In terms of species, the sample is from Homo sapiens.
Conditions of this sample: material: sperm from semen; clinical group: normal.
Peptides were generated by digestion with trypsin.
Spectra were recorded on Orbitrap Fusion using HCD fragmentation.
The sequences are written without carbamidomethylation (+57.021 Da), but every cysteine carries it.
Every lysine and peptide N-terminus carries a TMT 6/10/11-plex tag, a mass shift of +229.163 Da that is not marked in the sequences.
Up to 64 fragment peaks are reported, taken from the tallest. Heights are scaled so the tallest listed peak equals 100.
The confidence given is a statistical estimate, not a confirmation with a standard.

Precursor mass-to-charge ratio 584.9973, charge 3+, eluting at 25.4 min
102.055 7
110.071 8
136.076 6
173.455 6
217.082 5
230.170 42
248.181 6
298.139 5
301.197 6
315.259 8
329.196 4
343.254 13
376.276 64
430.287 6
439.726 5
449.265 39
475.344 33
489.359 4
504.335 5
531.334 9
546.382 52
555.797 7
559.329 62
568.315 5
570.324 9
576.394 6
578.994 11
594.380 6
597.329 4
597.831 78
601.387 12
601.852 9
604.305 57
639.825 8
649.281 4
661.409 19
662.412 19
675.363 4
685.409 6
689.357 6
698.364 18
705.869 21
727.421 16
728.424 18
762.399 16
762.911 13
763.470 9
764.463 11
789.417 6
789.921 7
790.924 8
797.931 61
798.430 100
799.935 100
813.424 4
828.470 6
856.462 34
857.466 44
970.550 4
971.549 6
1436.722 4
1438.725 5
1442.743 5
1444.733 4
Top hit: unidentified
Observed mass: 1751.970 Da